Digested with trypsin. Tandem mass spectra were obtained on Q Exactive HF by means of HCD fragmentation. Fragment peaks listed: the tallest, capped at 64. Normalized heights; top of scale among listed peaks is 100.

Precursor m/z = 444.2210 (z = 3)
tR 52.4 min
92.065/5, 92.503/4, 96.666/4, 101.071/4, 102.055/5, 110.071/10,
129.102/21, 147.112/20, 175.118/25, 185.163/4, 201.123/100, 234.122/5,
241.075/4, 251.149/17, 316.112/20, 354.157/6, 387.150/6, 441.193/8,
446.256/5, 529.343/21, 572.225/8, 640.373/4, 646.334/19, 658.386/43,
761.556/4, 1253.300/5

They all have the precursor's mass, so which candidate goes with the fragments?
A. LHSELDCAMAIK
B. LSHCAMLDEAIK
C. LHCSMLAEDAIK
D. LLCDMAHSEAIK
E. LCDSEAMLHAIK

(C)
Matched ions (b and y): 2 for A, 3 for B, 7 for C, 1 for D and 1 for E.

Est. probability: 99%
Peak assignments: 102.055: imm. E, 110.071: imm. H, 129.102: y1-H2O, 147.112: y1, 251.149: b2, 316.112: int(AED), 354.157: b3, 387.150: int(AEDA), 441.193: b4, 446.256: y4, 572.225: b5, 646.334: y6